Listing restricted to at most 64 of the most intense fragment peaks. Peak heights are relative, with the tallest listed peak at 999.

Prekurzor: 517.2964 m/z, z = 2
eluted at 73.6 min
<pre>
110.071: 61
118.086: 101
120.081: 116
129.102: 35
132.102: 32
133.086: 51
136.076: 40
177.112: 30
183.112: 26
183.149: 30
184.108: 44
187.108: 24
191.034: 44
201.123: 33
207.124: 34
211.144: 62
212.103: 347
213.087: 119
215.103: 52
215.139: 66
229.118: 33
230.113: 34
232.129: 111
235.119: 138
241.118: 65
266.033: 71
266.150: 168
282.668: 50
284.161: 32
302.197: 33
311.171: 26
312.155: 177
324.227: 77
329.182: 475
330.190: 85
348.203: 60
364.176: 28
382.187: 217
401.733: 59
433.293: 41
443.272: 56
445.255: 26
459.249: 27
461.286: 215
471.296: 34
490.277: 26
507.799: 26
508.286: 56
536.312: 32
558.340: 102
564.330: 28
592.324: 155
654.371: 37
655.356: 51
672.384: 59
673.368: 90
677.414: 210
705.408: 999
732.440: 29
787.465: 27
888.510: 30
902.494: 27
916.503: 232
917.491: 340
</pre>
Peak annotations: 118.086 [y1], 232.129 [y2], 329.182 [y3], 382.187 [b3], 592.324 [b5], 705.408 [b6], 401.733 [b7^2+], 916.503 [b8], 215.103 [y2-NH3], 311.171 [y3-H2O], 312.155 [y3-NH3], 364.176 [b3-H2O], 564.330 [a5], 677.414 [a6], 888.510 [a8], 508.286 [parent-H2O^2+], 183.149 [int. PL-CO], 184.108 [int. PN-CO], 207.124 [int. PH-CO], 211.144 [int. PL], 212.103 [int. PN], 235.119 [int. PH], 324.227 [int. PLL], 348.203 [int. HPL], 445.255 [int. PHPL], 461.286 [int. HPLL], 558.340 [int. PHPLL], 110.071 [imm. H], 120.081 [imm. F]
Suggested sequence: FPHPLLPNV [almost certain]
Precursor mass error: +2.5 ppm; Share of listed intensity explained: 68%; Bonds covered: 5 of 8; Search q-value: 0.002; Order not shown by the fragments: F1-H3, P4-L5

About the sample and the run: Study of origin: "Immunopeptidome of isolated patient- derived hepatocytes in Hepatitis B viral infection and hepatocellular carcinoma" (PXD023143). Organism of origin: Homo sapiens. Recorded for this sample: extract: HLA-I bound peptides (immunoprecipitation). There was no protease digestion in this experiment. MS2 spectra: HCD, acquired on Orbitrap Fusion Lumos.